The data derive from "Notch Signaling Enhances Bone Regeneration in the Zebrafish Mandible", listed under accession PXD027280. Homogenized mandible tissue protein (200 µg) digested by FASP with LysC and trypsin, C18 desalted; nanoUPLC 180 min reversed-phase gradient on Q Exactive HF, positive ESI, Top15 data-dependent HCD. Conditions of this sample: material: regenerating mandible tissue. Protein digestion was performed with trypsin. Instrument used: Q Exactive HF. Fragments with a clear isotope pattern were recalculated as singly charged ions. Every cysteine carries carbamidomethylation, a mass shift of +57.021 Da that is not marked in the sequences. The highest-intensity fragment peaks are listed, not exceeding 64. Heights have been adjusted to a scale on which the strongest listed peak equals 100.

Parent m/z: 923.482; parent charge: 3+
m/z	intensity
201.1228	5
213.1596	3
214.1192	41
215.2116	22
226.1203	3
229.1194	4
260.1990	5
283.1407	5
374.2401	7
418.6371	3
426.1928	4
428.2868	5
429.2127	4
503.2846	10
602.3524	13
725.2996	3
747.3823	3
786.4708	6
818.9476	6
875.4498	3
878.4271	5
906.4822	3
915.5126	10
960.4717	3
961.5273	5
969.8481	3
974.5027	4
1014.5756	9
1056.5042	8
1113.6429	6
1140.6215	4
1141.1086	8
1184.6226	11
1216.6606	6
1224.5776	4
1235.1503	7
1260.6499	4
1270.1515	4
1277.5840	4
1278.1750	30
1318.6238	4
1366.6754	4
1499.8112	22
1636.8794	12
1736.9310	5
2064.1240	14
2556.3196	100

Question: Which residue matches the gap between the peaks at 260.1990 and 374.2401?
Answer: The gap comes to 114.0411. The residue that fits is asparagine (N), residue mass 114.0429.

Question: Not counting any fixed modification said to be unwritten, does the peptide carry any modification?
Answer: Nope.

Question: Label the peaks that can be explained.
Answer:
260.20: y(2)
374.24: y(3)
503.28: y(4)
602.35: y(5)
786.47: y(7)
915.51: y(8)
1014.58: y(9)
1113.64: y(10)
1499.81: y(14)
1636.88: y(15)
818.95: y(15)^2
961.53: y(18)^2
2064.12: y(20)
1140.62: y(22)^2
1278.18: y(25)^2
214.12: b(2)
283.14: b(3)-H2O
201.12: int. DL-CO
213.16: int. LV
229.12: int. DL

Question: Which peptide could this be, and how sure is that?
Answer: NVSTSTDAASVVHGTDLVVEAIVENLK
ID confidence: very high
Not ruled out: none close